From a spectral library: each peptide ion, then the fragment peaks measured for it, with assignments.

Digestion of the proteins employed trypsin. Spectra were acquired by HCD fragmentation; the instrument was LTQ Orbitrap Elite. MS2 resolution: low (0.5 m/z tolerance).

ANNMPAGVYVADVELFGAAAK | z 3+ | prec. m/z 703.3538
185.1 45
186.0 34
187.1 71
218.1 30 y2
235.2 32
245.2 33
298.2 34
300.1 100 b3
355.1 33
417.3 85 y5
431.1 30 b4
449.3 31
531.3 43
564.4 100 y6
588.4 32
664.7 31
667.6 48
677.5 71 y7
678.5 56
680.5 31
738.4 44
755.4 63 b8 or y15 2+
773.4 34
806.4 91 y8
807.5 79
808.5 39
830.0 35
832.3 30
840.2 88
901.5 37 b18-H2O 2+ or b9-NH3
902.7 30
905.5 38 y9
918.4 66 b9
919.4 29 b9 13C
979.6 79
1020.6 66 y10
1021.5 47 y10 13C
1091.6 67 y11
1092.6 71
1110.5 49
Estimated probability: 99%

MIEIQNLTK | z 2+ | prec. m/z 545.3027
104.1 13
128.2 10
129.1 11 y1-H2O
130.1 6
147.1 8 y1
152.1 19
172.1 14
215.2 6
217.1 100 a2
218.1 9
243.1 10
245.1 24 b2
248.2 8 y2
251.2 8
311.2 18
374.2 10 b3
420.9 6
424.2 6
475.2 6 y4
479.6 7
484.5 7
493.5 5
526.9 7
536.8 5
539.0 6
586.3 5 y5-NH3
598.3 5 b5-NH3
603.3 14 y5
666.4 8
715.5 10
716.5 25 y6
717.5 7 y6 13C
779.4 15
780.4 9
827.5 8 y7-H2O
840.5 11
845.5 80 y7
846.5 27 y7 13C
958.6 13 y8
959.6 5 y8 13C
Estimated probability: 99%

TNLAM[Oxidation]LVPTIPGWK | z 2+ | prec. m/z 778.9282
136.1 9
147.1 11 y1
159.1 8 immonium W
215.2 11
216.0 59 b2
219.2 9
231.0 12
284.3 11
312.2 10 b3-NH3
329.2 22 b3
332.2 18
341.2 13
355.2 9
360.1 11
372.8 8
383.3 10 b4-NH3
400.3 13 b4
445.2 9
487.3 100 y4
488.3 15 y4 13C
543.3 22
544.3 9
547.4 15 b5
601.3 9
615.7 9
628.5 9
643.4 11 b6-NH3
647.1 11
656.5 10
660.4 10 b6
695.6 9
798.4 88 y7
799.5 22 y7 13C
897.6 26 y8
918.4 15
1010.6 13 y9
1093.7 10
1157.7 14 y10
1164.7 13
1228.7 11 y11
Estimated probability: 99%